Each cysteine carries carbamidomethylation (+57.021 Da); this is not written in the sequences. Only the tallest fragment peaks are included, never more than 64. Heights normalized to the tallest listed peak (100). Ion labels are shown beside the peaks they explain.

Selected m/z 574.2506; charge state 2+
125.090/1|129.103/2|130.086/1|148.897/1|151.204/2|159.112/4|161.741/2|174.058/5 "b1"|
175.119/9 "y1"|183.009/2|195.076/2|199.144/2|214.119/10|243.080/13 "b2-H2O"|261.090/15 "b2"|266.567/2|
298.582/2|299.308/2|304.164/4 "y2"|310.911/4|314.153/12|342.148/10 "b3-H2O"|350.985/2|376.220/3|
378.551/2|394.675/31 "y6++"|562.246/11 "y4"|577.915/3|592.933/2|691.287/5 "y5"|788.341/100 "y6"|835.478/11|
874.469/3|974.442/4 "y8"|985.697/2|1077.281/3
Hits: {"(+42.01)-MSVPEEEER": 0.99}
Modified residues: acetylation on the N-terminus
Monoisotopic mass: 1146.4863 Da
From protein: Mitochondrial uncoupling protein 4 (SLC25A27, O95847)
Location: 1-9
Neutral mass: 1146.487 Da

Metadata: This one is from Homo sapiens. Protease for the digest: trypsin. MS2 fragmentation method: HCD.